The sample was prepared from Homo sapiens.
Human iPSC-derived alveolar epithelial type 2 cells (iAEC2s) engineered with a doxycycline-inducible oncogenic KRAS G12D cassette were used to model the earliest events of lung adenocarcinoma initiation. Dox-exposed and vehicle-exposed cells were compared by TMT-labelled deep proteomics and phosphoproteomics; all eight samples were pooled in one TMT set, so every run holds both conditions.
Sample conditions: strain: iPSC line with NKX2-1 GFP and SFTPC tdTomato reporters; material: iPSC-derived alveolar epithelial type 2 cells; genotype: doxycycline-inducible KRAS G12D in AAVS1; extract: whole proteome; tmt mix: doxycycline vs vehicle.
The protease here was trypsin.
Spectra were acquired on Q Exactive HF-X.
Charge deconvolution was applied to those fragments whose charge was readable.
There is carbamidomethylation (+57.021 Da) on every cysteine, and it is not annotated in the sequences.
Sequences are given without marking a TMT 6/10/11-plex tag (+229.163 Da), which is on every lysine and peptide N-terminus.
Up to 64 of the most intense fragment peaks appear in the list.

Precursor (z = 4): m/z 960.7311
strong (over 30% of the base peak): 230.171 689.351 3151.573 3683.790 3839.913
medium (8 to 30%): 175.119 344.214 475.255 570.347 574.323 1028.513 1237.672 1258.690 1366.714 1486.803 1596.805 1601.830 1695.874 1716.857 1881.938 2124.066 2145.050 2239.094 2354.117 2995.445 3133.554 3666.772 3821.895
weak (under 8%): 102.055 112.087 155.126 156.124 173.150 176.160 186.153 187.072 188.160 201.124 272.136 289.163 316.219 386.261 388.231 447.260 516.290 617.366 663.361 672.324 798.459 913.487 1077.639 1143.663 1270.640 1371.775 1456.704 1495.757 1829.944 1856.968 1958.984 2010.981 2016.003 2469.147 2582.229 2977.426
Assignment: NMVDPKDIDDDLEGEVTEECGKFGAVNR
Reliability: 0.99
Modifications: only the fixed ones
Calculated mass: 3838.8962 Da
Matched intensity: 84%
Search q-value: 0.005
Organism: Homo sapiens
Observed mass: 3838.895 Da
Fragment annotation: 175.12 y1+ | 289.16 y2+ | 388.23 y3+ | 516.29 y5+ | 663.36 y6+ | 1077.64 y8+ | 1237.67 y9+ | 1366.71 y10+ | 1495.76 y11+ | 1596.81 y12+ | 1695.87 y13+ | 1881.94 y15+ | 2010.98 y16+ | 2124.07 y17+ | 2239.09 y18+ | 2354.12 y19+ | 2469.15 y20+ | 2582.23 y21+ | 3151.57 y24+ | 344.21 b1+ | 475.26 b2+ | 574.32 b3+ | 689.35 b4+ | 1143.66 b6+ | 1258.69 b7+ | 1371.78 b8+ | 1486.80 b9+ | 1601.83 b10+ | 1716.86 b11+ | 1829.94 b12+ | 1958.98 b13+ | 2016.00 b14+ | 2145.05 b15+ | 272.14 y2-NH3+ | 3133.55 y24-H2O+ | 672.32 b4-NH3+ | 316.22 a1+ | 447.26 a2+ | 3839.91 precursor+ | 187.07 internal EG | 201.12 internal VT | 570.35 internal DPK | 798.46 internal PKDID | 913.49 internal PKDIDD | 102.06 E immonium | 112.09 R-NH3 immonium | 230.17 cleaved tag